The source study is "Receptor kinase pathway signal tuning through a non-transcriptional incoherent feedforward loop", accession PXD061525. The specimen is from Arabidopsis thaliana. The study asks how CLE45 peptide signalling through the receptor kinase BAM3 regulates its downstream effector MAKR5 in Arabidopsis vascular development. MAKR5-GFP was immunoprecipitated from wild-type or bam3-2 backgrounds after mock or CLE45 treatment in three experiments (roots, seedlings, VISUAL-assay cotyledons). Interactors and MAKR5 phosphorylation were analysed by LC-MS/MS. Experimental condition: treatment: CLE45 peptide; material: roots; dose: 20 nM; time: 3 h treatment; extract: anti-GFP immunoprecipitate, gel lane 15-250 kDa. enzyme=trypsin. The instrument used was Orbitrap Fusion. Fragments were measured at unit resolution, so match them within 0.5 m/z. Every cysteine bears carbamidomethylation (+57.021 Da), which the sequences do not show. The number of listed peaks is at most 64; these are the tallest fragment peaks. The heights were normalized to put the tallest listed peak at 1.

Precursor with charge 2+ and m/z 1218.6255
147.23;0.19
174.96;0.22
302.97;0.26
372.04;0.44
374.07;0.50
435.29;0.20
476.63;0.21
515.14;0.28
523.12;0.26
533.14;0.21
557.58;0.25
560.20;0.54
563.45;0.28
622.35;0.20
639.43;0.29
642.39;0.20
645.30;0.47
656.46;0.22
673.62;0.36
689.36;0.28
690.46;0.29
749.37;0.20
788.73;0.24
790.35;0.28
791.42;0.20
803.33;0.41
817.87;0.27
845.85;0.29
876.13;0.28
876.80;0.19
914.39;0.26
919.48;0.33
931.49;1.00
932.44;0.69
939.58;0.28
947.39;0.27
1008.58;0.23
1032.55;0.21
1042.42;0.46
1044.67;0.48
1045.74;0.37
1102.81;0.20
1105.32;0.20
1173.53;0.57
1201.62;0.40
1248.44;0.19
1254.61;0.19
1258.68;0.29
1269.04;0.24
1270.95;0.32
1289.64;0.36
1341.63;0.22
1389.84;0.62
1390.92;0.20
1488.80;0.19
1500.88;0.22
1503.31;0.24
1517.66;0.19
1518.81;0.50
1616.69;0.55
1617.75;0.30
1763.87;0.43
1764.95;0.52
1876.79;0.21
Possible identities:
1) GMNAWLFVQTDEIPSAIKPYR	99%
Mods: none | Formula: C112H170N28O31S | Monoisotopic mass: 2435.2308 Da | Precursor error: +2.3 ppm | Matched intensity: 49% | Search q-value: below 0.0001 | Order taken from the database: G1-N3, T10-D11, P14-I17, P19-Y20
Matched peaks:
174.96 y_1
302.97 b_3
374.07 b_4
435.29 y_3
560.20 b_5
563.45 y_4
645.30 y_11++ or a_6
803.33 b_7-NH3
914.39 y_8-NH3
919.48 b_8
931.49 y_8
932.44 y_8 isotope
1044.67 y_9
1045.74 y_9 isotope
1173.53 y_10
1389.84 y_12
1390.92 y_12 isotope
1488.80 b_13-NH3
1500.88 y_13-NH3
1517.66 y_13
1616.69 y_14
1617.75 y_14 isotope
1763.87 y_15
1764.95 y_15 isotope
1876.79 y_16